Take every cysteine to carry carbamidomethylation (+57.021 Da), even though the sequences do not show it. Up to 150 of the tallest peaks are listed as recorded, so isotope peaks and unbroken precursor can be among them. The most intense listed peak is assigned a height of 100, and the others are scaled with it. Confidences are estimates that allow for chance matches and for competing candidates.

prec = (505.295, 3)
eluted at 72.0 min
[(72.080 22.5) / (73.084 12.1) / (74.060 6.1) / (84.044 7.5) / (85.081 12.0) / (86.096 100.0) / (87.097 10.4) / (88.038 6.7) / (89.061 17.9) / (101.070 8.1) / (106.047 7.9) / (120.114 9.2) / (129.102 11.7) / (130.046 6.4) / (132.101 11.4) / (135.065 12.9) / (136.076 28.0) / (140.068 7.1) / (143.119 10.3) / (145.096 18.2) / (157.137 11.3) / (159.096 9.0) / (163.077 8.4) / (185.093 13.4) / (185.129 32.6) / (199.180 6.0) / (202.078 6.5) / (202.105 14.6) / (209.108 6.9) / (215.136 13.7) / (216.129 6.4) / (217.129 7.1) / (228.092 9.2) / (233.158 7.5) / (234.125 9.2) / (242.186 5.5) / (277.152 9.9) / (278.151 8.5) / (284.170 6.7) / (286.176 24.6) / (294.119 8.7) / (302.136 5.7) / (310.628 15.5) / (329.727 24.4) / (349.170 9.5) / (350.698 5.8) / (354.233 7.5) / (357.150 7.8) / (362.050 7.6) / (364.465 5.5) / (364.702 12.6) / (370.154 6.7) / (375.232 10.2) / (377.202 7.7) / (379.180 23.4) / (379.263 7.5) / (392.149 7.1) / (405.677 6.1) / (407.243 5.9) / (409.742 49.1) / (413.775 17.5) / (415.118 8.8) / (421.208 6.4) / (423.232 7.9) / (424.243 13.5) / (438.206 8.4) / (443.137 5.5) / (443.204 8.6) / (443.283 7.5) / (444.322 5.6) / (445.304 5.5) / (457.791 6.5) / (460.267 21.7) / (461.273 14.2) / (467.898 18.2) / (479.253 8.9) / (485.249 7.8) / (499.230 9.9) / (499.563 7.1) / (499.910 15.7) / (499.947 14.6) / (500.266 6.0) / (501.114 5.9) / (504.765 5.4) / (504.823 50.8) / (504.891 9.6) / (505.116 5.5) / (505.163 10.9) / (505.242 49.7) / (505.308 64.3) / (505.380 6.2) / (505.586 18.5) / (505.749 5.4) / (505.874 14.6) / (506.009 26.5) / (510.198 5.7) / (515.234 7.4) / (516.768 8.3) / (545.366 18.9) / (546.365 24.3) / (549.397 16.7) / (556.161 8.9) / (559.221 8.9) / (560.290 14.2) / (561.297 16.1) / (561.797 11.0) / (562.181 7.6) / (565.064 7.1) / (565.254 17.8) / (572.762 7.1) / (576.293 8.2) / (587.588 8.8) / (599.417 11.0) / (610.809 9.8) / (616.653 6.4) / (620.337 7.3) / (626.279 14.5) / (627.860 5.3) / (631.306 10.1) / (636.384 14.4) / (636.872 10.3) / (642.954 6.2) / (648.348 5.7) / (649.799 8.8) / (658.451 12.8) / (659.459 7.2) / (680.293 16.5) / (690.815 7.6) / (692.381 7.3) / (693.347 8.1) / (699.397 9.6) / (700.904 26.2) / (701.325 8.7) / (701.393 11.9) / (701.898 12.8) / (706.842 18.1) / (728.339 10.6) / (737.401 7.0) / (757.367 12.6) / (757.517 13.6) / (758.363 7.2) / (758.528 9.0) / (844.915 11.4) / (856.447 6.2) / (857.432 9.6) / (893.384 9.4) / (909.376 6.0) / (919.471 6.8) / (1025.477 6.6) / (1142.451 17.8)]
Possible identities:
  LEKEEQVLTAILK 0.90
Mods: none | Protein: 30S ribosomal protein S9 (L484_002751, W9QBL3) | Residues: 157-169 | Precursor neutral mass: 1512.863 Da | Order taken from the database: K3-Q6, A10-L12
Peak labels: 72.080 (V immonium), 74.060 (y1++), 84.044 (E-H2O immonium), 86.096 (L/I immonium), 101.070 (Q immonium), 129.102 (y1-H2O), 215.136 (a2), 242.186 (y2-H2O), 286.176 (int(LTA)), 329.727 (y6++), 379.263 (y7++), 444.322 (y4), 545.366 (y5), 636.384 (y11++), 658.451 (y6), 659.459 (y6 M+1), 700.904 (y12++), 757.367 (b6), 757.517 (y7), 856.447 (b7)

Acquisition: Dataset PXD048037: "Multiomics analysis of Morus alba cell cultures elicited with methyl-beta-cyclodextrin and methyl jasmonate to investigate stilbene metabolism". Sample origin: Morus alba. The sample: material: suspension culture cells; extract: total protein, phenol extraction, tryptic digest. Digestion of the proteins employed trypsin. MS/MS on 6550 iFunnel Q-TOF LC/MS, fragmentation by CID.